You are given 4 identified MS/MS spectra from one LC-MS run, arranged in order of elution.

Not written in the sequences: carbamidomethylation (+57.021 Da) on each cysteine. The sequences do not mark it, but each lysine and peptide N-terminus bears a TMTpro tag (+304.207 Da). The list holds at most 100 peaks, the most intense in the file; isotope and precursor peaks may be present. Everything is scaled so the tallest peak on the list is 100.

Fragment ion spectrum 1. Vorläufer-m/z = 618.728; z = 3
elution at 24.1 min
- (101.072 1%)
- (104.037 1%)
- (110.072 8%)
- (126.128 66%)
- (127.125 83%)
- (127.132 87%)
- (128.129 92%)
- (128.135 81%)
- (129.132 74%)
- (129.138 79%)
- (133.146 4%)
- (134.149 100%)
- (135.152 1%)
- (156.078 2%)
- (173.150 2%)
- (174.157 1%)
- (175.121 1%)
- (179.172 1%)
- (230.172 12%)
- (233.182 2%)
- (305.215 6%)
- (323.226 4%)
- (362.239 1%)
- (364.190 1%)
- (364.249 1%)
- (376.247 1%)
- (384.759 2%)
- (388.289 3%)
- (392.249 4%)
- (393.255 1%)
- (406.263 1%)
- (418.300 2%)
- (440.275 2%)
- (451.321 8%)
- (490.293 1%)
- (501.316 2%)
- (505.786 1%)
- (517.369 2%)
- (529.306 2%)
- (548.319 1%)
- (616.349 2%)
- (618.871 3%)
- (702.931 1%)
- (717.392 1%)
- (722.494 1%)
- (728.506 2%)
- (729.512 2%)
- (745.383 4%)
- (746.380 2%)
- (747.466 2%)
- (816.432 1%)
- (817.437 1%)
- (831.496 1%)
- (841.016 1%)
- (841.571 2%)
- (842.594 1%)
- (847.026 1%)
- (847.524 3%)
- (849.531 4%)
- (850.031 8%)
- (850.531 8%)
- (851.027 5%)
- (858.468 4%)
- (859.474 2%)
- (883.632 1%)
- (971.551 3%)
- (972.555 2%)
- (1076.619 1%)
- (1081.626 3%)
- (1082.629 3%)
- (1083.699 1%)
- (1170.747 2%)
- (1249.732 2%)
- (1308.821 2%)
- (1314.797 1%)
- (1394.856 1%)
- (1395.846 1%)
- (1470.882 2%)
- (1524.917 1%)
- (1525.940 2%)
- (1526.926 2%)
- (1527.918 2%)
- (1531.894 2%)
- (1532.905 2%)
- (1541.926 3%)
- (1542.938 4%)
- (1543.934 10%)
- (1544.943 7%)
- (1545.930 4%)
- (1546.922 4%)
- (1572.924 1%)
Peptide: SHSELLKK (99%)
Elemental formula: C65[13C]21H147N15[15N]6O22
Annotated peaks:
451.321 y1 +K
883.632 y2 +K
392.249 b1 +S
529.306 b2 +H
616.349 b3 +S
745.383 b4 +E
858.468 b5 +L
971.551 b6 +L
364.190 b4-H2O++
364.249 a1
501.316 a2
717.392 a4
110.072 immonium H
305.215 intact tag
126.128 tag reporter
127.125 tag reporter
127.132 tag reporter
128.129 tag reporter
128.135 tag reporter
129.132 tag reporter
129.138 tag reporter
133.146 tag reporter
134.149 tag reporter
135.152 tag reporter
393.255 b1 M+1
859.474 b5 M+1
972.555 b6 M+1

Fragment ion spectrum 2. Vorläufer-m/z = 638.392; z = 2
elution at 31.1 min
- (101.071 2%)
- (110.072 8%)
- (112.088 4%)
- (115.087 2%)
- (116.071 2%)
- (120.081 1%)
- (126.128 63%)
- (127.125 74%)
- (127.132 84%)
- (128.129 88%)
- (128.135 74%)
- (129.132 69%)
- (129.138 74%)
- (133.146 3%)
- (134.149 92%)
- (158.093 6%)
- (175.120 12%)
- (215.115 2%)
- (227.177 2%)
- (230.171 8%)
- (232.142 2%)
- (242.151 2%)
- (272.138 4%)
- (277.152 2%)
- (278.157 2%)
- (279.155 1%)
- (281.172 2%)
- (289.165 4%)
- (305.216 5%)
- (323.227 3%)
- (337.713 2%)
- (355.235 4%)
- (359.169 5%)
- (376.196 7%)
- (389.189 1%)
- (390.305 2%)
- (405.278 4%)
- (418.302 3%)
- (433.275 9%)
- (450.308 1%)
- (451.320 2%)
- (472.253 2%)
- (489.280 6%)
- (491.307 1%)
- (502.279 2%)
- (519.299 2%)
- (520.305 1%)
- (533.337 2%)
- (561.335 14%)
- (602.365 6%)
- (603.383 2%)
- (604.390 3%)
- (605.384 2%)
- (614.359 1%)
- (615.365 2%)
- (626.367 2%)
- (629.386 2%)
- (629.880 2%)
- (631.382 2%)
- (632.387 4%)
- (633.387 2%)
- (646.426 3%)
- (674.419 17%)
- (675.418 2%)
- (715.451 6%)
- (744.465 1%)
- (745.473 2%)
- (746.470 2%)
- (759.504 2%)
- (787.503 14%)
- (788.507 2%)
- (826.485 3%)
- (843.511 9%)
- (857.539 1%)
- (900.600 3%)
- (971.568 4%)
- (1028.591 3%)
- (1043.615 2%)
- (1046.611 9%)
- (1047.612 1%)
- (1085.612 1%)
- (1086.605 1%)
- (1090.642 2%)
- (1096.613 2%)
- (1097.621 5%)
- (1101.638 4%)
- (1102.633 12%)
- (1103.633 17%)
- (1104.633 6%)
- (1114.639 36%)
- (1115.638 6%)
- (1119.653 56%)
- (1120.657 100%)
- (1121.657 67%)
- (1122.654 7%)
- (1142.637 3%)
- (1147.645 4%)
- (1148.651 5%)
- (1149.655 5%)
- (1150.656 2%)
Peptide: QQLLISGGR (99%)
Elemental formula: C49[13C]7H99N15[15N]2O16
Annotated peaks:
175.120 y1 +R
232.142 y2 +G
289.165 y3 +G
376.196 y4 +S
489.280 y5 +I
602.365 y6 +L
715.451 y7 +L
843.511 y8 +Q
433.275 b1 +Q
561.335 b2 +Q
674.419 b3 +L
787.503 b4 +L
158.093 y1-NH3
215.115 y2-NH3
272.138 y3-NH3
359.169 y4-NH3
472.253 y5-NH3
826.485 y8-NH3
405.278 a1
533.337 a2
646.426 a3
759.504 a4
629.386 p-H2O++
629.880 p-NH3++
355.235 internal-QLL
101.071 immonium Q
112.088 immonium R-NH3
305.216 intact tag
126.128 tag reporter
127.125 tag reporter
127.132 tag reporter
128.129 tag reporter
128.135 tag reporter
129.132 tag reporter
129.138 tag reporter
133.146 tag reporter
134.149 tag reporter
675.418 b3 M+1
788.507 b4 M+1

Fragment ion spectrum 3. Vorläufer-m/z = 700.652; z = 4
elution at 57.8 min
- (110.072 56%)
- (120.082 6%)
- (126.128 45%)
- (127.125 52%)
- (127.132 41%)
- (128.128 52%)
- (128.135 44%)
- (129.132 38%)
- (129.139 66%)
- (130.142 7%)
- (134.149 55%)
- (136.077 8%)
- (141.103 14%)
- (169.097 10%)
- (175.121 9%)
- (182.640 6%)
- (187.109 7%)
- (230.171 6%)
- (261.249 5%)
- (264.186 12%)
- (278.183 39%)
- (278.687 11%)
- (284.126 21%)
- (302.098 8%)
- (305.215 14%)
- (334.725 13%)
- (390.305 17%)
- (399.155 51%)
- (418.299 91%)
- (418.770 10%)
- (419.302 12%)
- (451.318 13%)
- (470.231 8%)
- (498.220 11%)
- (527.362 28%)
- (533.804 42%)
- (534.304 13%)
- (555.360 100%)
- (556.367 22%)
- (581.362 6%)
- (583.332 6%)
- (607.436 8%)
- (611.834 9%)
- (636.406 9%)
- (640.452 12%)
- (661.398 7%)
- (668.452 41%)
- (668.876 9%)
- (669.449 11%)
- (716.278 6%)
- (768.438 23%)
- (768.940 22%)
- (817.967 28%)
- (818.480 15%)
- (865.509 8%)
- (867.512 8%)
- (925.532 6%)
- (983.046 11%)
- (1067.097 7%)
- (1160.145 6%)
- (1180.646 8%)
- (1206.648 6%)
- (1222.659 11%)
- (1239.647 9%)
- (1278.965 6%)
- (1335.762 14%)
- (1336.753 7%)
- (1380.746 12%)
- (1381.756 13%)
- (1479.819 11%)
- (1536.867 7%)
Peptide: LHLPADDVVSIIEEVEEKR (99%)
Elemental formula: C112[13C]14H209N27[15N]4O39
Annotated peaks:
175.121 y1 +R
865.509 y4 +EEK
1222.659 y7 +EEV
611.834 y7++
1335.762 y8 +I
768.438 y10++ +SI
817.967 y11++ +V
867.512 y12++ +V
418.299 b1 +L
555.360 b2 +H
278.183 b2++
668.452 b3 +L
334.725 b3++
418.770 b5++ +PA
533.804 b7++ +DD
583.332 b8++ +V
390.305 a1
527.362 a2
640.452 a3
141.103 internal-PA-CO
169.097 internal-PA
187.109 internal-VS
284.126 internal-PAD
302.098 internal-ADD
399.155 internal-PADD
498.220 internal-PADDV
110.072 immonium H
305.215 intact tag
126.128 tag reporter
127.125 tag reporter
127.132 tag reporter
128.128 tag reporter
128.135 tag reporter
129.132 tag reporter
129.139 tag reporter
130.142 tag reporter
134.149 tag reporter
278.687 b2++ M+1
419.302 b1 M+1
534.304 b7++ M+1
556.367 b2 M+1
669.449 b3 M+1
768.940 y10++ M+1

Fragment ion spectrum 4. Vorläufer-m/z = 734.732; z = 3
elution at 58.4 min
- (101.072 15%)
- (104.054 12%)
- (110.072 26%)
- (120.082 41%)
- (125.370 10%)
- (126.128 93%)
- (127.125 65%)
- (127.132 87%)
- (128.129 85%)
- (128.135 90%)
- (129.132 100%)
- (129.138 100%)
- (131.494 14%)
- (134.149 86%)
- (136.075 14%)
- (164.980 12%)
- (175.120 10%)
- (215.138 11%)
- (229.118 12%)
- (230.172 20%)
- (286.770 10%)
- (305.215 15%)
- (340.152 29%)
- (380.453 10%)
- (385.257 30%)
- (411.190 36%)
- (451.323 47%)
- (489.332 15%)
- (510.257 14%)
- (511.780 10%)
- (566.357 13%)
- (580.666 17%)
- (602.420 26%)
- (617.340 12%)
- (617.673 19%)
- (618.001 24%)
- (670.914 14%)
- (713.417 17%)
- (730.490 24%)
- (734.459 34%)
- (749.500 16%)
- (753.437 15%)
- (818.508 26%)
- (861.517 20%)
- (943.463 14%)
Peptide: ALLQMVEVAGAAEDDPLR (90%)
Elemental formula: C89[13C]7H161N23[15N]2O31S
Annotated peaks:
175.120 y1 +R
385.257 y3 +PL
943.463 y9
489.332 b2 +AL
602.420 b3 +L
730.490 b4 +Q
861.517 b5 +M
101.072 immonium Q
104.054 immonium M
305.215 intact tag
126.128 tag reporter
127.125 tag reporter
127.132 tag reporter
128.129 tag reporter
128.135 tag reporter
129.132 tag reporter
129.138 tag reporter
134.149 tag reporter

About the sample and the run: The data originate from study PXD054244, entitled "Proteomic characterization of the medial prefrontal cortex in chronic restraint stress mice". The origin of the sample is Mus musculus. The protein sample was treated with trypsin for digestion. Data were collected on Orbitrap Fusion Lumos.